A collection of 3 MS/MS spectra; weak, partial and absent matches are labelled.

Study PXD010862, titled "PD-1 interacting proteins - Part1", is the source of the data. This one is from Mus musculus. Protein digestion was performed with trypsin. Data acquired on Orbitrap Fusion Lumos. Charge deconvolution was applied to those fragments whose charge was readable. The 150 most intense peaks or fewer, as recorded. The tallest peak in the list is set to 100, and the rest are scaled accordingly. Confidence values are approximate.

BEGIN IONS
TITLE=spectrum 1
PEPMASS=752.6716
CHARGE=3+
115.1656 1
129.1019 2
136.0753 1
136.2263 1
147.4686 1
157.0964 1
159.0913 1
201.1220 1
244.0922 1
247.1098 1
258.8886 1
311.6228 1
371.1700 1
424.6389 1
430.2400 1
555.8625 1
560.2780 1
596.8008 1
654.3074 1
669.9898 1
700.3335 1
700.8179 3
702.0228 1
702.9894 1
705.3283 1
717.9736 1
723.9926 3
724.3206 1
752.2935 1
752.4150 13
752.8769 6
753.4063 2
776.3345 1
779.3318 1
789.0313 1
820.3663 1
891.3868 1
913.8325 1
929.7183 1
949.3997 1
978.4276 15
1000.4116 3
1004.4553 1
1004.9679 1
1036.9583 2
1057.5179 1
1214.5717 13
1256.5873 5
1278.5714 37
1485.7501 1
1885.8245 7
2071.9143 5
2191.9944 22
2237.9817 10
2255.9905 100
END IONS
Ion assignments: y4 (430.24); y7 (705.33); y8 (820.37); y9 (949.40); y12 (1256.59); y17 (1885.82); y18 (2071.91); b3 (371.17); b6 (700.33); b8 (1000.41); b11^2+ (654.31); b13^2+ (776.33); y16-17^2+ (891.39); a2 (157.10); prec (2255.99); Y immonium (136.08); W immonium (159.09)
Best match: SPWSNKYDPPLEDGAM[+15.9949]PSAR and a sodium ion in place of a proton (+21.982 Da), position not fixed by the fragments
Confidence in the match: tentative, 40%
Close rivals: none of these, tentative, 60%
Measured neutral mass: 2254.993 Da

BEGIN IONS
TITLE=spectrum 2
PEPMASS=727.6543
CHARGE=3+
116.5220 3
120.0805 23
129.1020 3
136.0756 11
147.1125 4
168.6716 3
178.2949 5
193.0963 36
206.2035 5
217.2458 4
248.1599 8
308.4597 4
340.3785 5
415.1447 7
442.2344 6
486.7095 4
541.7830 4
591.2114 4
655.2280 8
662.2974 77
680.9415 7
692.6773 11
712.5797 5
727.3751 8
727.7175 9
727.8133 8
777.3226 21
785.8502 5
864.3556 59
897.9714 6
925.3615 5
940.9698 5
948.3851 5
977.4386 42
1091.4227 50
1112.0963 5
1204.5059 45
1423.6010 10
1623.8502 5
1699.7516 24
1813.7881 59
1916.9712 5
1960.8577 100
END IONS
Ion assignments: y1 (147.11); y2 (248.16); y6 (662.30); y7 (777.32); y8 (864.36); y9 (977.44); y14^2+ (785.85); y15 (1699.75); y16 (1813.79); y17 (1960.86); b9 (1091.42); b10 (1204.51); y1-18 (129.10); a2 (193.10); DPSD internal (415.14); F immonium (120.08); Y immonium (136.08)
Best match: GYFNEELSEILSDPSDDTK, carrying a sodium ion in place of a proton (+21.982 Da) at an undetermined site
Confidence in the match: fairly confident, 90%
Taxon: Mus musculus
Measured neutral mass: 2179.941 Da

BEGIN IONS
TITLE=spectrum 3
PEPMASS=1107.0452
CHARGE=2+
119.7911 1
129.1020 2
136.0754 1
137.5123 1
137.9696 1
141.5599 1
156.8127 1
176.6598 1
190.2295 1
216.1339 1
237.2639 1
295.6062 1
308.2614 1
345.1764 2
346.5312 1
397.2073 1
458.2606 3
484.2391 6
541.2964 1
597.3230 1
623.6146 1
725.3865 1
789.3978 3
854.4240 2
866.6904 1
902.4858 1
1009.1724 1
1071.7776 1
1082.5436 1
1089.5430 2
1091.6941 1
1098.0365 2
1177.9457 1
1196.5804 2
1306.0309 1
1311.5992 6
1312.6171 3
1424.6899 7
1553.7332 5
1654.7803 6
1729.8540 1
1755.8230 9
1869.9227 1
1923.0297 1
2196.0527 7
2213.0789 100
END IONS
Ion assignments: y3 (397.21); y4 (484.24); y5 (597.32); y6 (725.39); y7 (854.42); y10 (1196.58); y11 (1311.60); y12 (1424.69); y13 (1553.73); y14 (1654.78); y15 (1755.82); b2 (216.13); b3 (345.18); b4 (458.26); b7 (789.40); b8 (902.49); b15 (1729.85); y1-18 (129.10); b5-18 (541.30); prec-18^2+ (1098.04); prec (2213.08); Y immonium (136.08)
Best match: SKELTTEIDN[+0.9840]NIEQISSYK
Confidence in the match: tentative, 55%
Close rivals: SKELTTEIDNN[+0.9840]IEQISSYK, tentative, 40%
The site of the modification is ambiguous.
Taxon: Homo sapiens
Measured neutral mass: 2212.076 Da